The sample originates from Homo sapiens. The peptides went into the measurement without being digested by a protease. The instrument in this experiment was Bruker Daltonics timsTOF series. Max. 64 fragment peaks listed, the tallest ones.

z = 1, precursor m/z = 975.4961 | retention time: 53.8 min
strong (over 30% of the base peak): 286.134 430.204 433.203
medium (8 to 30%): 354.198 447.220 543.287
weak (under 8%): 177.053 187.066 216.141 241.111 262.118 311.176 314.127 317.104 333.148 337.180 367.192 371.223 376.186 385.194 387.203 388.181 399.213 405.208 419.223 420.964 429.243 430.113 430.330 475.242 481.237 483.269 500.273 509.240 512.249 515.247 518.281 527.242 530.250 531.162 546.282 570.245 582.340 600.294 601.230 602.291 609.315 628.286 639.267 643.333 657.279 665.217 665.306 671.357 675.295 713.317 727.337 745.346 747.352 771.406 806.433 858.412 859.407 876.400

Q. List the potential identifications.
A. DAVFIPAGW (secure)

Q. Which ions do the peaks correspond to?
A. y2 at 262.12 | y3 at 333.15 | y4 at 430.20 | y5 at 543.29 | b2 at 187.07 | b3 at 286.13 | b4 at 433.20 | b5 at 546.28 | b6 at 643.33 | b8 at 771.41 | a4 at 405.21 | int(FIPA) at 429.24

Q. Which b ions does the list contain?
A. b2, b3, b4, b5, b6 and b8.

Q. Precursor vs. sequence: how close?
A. The theoretical m/z is 975.4934, which gives an error of +2.7 ppm.

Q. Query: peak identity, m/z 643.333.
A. The ion at m/z 643.333 is b6, corresponding to the first 6 residues (DAVFIP), charge 1+.